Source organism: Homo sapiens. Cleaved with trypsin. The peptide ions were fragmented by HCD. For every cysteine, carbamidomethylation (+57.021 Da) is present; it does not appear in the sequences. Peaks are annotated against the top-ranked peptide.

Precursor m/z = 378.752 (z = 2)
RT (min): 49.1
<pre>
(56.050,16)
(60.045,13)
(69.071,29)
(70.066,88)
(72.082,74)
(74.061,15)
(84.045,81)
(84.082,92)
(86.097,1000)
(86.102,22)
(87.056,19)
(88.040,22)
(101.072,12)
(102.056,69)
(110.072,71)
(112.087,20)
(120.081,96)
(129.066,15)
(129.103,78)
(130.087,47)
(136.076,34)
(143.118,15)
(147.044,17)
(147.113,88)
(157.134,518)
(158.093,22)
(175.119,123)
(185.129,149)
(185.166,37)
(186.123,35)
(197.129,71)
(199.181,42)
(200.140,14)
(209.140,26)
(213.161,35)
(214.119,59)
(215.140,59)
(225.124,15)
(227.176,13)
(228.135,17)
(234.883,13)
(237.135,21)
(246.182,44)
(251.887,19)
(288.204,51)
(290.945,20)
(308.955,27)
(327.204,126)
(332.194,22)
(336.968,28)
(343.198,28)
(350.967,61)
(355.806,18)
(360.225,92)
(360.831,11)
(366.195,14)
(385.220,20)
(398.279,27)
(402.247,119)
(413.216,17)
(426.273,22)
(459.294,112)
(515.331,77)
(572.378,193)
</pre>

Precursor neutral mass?
First m/z − 1.00728, then × 2: 755.489 Da.

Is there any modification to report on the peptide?
No modifications to list.

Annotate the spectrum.
ion	m/z
y1	147.11
y2	246.18
y3	360.23
y4	459.29
y5	572.38
b2	185.13
y1-H2O	129.10
y1-NH3	130.09
y3-NH3	343.20
a2	157.13
int LV-CO	185.17
int VN-CO	186.12
int LL-CO	199.18
int LV	213.16
int VN	214.12
int LL	227.18
int LVN	327.20
int LVNV	426.27
imm V	72.08
imm K-NH3	84.08
imm L/I	86.10
imm N	87.06

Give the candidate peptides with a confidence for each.
ALLVNVK (prob. 95%)

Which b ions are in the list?
b2.

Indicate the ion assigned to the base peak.
Peak at m/z 86.097, assigned imm L/I: the immonium ion of leucine or isoleucine.

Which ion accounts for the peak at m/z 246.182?
At m/z 246.182 the ion is y2, which denotes the last 2 residues (VK), charge 1+.

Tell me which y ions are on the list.
y1, y2, y3, y4 and y5.